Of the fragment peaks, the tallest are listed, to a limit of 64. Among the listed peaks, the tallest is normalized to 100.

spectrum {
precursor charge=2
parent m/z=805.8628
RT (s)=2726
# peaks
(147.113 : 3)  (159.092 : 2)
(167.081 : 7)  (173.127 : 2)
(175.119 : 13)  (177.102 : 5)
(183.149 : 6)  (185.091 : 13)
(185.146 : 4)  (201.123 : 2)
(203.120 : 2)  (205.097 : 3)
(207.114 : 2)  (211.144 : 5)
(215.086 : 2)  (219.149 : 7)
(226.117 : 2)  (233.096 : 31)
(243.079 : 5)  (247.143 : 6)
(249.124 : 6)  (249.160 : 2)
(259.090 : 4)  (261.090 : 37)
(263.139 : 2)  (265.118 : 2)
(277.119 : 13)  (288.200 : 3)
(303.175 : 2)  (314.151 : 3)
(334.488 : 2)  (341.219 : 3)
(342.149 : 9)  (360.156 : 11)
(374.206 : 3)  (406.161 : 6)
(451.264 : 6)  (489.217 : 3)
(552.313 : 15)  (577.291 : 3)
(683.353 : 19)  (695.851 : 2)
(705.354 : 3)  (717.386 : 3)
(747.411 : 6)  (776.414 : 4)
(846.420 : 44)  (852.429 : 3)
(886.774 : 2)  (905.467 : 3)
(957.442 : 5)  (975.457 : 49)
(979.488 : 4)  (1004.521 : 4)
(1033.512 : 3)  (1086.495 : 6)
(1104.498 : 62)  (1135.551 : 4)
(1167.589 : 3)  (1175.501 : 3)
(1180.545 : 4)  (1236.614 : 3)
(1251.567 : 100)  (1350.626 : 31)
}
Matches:
1. EMVFEEYMTYLR | confident, 99%
Mods: none; Chemical formula: C73H107N15O22S2; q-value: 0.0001; Source protein: (thale cress) hypothetical protein (At2g41380, A0A178VRY6); Organism: Arabidopsis thaliana
What each peak is: y1 = 175.119, int(VF-CO) = 219.149, a2 = 233.096, b2-H2O = 243.079, int(VF) = 247.143, int(FE-CO) = 249.124, int(EE) = 259.090, b2 = 261.090, int(TY) = 265.118, int(FE) = 277.119, y2 = 288.200, b3-H2O = 342.149, b3 = 360.156, int(FEE) = 406.161, y3 = 451.264, b4-H2O = 489.217, y4 = 552.313, y5 = 683.353, y6 = 846.420, y7-H2O = 957.442, y7 = 975.457, y8-H2O = 1086.495, y8 = 1104.498, y9 = 1251.567, y10 = 1350.626

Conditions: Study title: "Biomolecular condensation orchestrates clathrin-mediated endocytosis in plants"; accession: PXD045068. Source species: Arabidopsis thaliana. Sample details: strain: PSB-D; material: cell suspension culture. The peptides come from proteins digested with trypsin. MS used: Q Exactive.